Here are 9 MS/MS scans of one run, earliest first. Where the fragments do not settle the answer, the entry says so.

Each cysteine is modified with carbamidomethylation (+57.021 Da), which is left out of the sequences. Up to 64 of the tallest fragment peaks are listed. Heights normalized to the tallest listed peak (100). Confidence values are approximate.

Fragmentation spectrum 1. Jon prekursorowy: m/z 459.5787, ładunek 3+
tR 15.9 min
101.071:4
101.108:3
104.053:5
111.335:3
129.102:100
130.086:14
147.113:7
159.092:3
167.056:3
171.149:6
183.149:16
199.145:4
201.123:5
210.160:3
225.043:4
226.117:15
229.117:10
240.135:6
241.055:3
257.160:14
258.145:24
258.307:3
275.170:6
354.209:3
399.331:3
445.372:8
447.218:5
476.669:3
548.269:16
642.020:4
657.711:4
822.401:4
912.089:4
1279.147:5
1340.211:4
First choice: KVVEMNKTGDQK
Estimated probability: 90%
Marked peaks: [(101.071, "immonium Q"), (101.108, "a1"), (104.053, "immonium M"), (129.102, "y1-H2O"), (130.086, "y1-NH3"), (147.113, "y1"), (210.160, "b2-H2O"), (257.160, "y2-H2O"), (258.145, "y2-NH3"), (275.170, "y2"), (447.218, "y4"), (548.269, "y5")]

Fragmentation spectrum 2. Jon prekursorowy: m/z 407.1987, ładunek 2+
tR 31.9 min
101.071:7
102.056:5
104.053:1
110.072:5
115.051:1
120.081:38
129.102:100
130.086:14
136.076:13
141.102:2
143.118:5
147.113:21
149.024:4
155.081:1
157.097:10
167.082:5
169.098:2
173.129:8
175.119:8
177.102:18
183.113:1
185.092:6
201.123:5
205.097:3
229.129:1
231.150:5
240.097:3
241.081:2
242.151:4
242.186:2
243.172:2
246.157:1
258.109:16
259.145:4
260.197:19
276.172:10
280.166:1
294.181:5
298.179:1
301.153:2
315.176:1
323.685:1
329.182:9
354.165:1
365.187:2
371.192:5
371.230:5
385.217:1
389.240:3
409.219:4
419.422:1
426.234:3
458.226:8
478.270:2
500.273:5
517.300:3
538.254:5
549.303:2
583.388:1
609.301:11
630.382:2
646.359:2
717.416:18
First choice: GFAEYAR
Estimated probability: 70%
Marked peaks: [(102.056, "immonium E"), (120.081, "immonium F"), (136.076, "immonium Y"), (175.119, "y1"), (177.102, "a2"), (205.097, "b2"), (229.129, "y2-NH3"), (246.157, "y2"), (409.219, "y3"), (609.301, "y5")]
Further peaks fit a co-eluting peptide: PSLQELK, 2+, precursor 407.74. Ions: y1 147.113, b2 185.092, y2 260.197, b3 298.179, y3 389.240, b4 426.234, y4 517.300, y5 630.382, y6 717.416

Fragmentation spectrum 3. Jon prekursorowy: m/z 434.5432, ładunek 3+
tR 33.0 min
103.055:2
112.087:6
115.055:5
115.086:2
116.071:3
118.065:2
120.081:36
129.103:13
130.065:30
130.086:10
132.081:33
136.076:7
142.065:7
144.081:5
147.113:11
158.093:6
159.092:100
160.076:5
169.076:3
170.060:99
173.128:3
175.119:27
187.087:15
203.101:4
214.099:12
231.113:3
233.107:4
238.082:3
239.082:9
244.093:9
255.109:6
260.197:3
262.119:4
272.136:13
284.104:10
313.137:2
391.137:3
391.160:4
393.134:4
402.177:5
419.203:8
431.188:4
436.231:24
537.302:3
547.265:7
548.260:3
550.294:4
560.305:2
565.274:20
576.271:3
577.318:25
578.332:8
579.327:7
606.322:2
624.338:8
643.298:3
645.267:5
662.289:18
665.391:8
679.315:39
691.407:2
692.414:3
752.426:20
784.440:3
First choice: unidentified

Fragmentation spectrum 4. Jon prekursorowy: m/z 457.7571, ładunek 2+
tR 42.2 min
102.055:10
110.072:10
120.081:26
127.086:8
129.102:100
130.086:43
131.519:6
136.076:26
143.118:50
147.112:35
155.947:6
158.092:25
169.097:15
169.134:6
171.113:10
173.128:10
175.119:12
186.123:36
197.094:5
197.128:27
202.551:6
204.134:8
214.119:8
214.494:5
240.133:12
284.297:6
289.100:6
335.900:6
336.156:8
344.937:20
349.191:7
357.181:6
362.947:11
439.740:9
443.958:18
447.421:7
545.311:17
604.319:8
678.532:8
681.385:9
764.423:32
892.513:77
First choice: no reliable match

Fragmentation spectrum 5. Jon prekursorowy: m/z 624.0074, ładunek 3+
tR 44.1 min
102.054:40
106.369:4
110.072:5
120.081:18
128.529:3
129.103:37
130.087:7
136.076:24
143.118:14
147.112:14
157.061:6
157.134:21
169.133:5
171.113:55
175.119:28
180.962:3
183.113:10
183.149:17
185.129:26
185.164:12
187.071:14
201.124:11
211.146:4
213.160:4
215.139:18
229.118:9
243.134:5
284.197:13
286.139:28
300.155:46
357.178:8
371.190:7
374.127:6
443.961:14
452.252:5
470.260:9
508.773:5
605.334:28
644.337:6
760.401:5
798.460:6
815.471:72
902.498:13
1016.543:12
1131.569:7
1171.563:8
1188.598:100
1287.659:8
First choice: KIPPFVKTGSLCGFYR
Estimated probability: 35%
Marked peaks: [(120.081, "immonium F"), (136.076, "immonium Y"), (175.119, "y1"), (644.337, "y11++"), (1171.563, "y10-NH3"), (1188.598, "y10"), (1287.659, "y11")]

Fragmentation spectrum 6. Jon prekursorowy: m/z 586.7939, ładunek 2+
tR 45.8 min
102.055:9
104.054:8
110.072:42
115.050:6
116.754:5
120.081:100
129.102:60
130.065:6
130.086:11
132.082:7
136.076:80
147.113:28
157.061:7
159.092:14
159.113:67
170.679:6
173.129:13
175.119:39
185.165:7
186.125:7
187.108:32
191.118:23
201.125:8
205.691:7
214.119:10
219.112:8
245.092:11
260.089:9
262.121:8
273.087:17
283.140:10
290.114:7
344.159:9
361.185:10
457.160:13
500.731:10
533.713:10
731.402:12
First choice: unknown

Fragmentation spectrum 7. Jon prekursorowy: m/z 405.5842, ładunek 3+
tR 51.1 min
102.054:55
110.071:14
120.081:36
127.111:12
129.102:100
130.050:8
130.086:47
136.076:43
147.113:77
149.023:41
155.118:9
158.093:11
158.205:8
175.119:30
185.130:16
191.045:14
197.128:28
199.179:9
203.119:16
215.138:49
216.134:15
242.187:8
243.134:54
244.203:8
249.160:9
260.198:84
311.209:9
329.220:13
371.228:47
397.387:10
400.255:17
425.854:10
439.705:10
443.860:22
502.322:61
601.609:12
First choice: SKLAAEILELK
Estimated probability: 95%
Marked peaks: [(102.054, "immonium E"), (129.102, "y1-H2O"), (130.086, "y1-NH3"), (147.113, "y1"), (216.134, "b2"), (242.187, "y2-H2O"), (260.198, "y2"), (311.209, "b3-H2O"), (329.220, "b3"), (371.228, "y3-H2O"), (400.255, "b4"), (502.322, "y4")]

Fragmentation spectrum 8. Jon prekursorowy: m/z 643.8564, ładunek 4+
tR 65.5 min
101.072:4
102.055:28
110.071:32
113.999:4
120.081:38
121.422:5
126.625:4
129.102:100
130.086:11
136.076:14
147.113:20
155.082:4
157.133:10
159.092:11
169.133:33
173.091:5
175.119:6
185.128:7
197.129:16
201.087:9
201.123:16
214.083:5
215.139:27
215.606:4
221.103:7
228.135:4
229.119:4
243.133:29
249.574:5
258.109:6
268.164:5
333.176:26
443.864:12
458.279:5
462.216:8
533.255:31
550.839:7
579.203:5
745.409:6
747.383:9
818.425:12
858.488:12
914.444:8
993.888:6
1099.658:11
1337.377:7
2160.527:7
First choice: IKFYIIHALPVSGSVEATLAEGEK
Estimated probability: 90%
Marked peaks: [(102.055, "immonium E"), (110.071, "immonium H"), (120.081, "immonium F"), (129.102, "y1-H2O"), (130.086, "y1-NH3"), (136.076, "immonium Y"), (147.113, "y1"), (258.109, "int(AEG)"), (333.176, "y3"), (458.279, "b7++"), (462.216, "y4"), (533.255, "y5"), (747.383, "y7"), (818.425, "y8"), (1099.658, "b9")]

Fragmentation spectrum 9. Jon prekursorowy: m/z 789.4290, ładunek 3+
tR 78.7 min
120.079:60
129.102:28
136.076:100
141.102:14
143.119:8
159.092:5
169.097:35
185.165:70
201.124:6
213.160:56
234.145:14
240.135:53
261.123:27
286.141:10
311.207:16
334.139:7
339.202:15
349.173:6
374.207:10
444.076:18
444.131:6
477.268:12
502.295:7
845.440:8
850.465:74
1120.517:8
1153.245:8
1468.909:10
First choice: VLYPAAVEGVFADLAPYIKDSK
Estimated probability: 60%
Marked peaks: [(120.079, "immonium F"), (129.102, "y1-H2O"), (136.076, "immonium Y"), (141.102, "int(PA-CO)"), (169.097, "int(PA)"), (185.165, "a2"), (213.160, "b2"), (234.145, "y2"), (240.135, "int(PAA)"), (261.123, "int(YP)"), (286.141, "int(VEG)"), (334.139, "int(FAD)"), (339.202, "int(PAAV)"), (349.173, "y3"), (374.207, "int(LYP)"), (477.268, "y4"), (850.465, "y7")]

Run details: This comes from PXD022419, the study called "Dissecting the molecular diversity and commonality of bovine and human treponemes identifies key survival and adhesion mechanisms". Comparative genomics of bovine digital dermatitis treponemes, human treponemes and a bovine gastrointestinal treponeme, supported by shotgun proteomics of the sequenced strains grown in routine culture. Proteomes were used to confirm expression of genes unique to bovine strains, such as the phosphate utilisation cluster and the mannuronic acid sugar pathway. Sample conditions: material: cell pellet. Proteolysis was carried out with trypsin. The mass spectrometer was Q Exactive.